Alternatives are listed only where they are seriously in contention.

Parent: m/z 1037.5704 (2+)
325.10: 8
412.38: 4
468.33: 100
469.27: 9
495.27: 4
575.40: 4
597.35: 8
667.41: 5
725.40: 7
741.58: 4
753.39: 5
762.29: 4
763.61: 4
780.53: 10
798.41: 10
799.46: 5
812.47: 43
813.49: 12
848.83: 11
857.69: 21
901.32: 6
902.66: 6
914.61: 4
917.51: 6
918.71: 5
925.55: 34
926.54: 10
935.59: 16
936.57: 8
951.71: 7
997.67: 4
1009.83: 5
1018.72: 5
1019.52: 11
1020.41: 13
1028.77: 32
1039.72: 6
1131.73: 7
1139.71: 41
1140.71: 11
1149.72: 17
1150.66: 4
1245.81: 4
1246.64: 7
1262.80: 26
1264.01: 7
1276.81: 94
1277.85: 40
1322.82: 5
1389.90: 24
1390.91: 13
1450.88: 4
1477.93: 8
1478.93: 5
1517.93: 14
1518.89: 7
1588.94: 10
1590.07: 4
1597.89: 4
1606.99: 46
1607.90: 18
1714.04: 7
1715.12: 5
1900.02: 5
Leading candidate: TATSPVQIHTLLSQEPPVR, very strong, 99%
Molecular formula: C91H152N26O29
Monoisotopic mass: 2073.1219 Da
Precursor error: +2.1 ppm
Bond coverage: 12 of 18
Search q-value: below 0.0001
Protein: Phenylalanine--tRNA ligase alpha subunit (pheS, U1F7P1)
Protein positions: 188-206
Neutral mass: 2073.126 Da
Peak assignments:
325.10: 8 = ?
412.38: 4 = ?
468.33: 100 = y4
469.27: 9 = y4 isotope
495.27: 4 = ?
575.40: 4 = b11^2+
597.35: 8 = y5
667.41: 5 = b7-18
725.40: 7 = y6
741.58: 4 = ?
753.39: 5 = ?
762.29: 4 = ?
763.61: 4 = ?
780.53: 10 = b8-18
798.41: 10 = b8
799.46: 5 = b8 isotope
812.47: 43 = y7
813.49: 12 = y7 isotope
848.83: 11 = y15-18^2+
857.69: 21 = y15^2+
901.32: 6 = ?
902.66: 6 = ?
914.61: 4 = ?
917.51: 6 = b9-18
918.71: 5 = ?
925.55: 34 = y8
926.54: 10 = y8 isotope
935.59: 16 = b9
936.57: 8 = b9 isotope
951.71: 7 = y17^2+
997.67: 4 = ?
1009.83: 5 = ?
1018.72: 5 = b10-18
1019.52: 11 = b10-17
1020.41: 13 = ?
1028.77: 32 = precursor-18^2+
1039.72: 6 = ?
1131.73: 7 = b11-18
1139.71: 41 = y10
1140.71: 11 = y10 isotope
1149.72: 17 = b11
1150.66: 4 = b11 isotope
1245.81: 4 = b12-17
1246.64: 7 = ?
1262.80: 26 = b12
1264.01: 7 = ?
1276.81: 94 = y11
1277.85: 40 = y11 isotope
1322.82: 5 = ?
1389.90: 24 = y12
1390.91: 13 = y12 isotope
1450.88: 4 = ?
1477.93: 8 = b14
1478.93: 5 = b14 isotope
1517.93: 14 = y13
1518.89: 7 = y13 isotope
1588.94: 10 = b15-18
1590.07: 4 = b15-18 isotope
1597.89: 4 = ?
1606.99: 46 = b15
1607.90: 18 = b15 isotope
1714.04: 7 = y15
1715.12: 5 = y15 isotope
1900.02: 5 = b18

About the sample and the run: Origin (species): Cutibacterium granulosum DSM 20700. Enzyme: trypsin. Recorded with CID fragmentation (instrument: Orbitrap Fusion Lumos). Fragment m/z values are accurate only to about 0.5.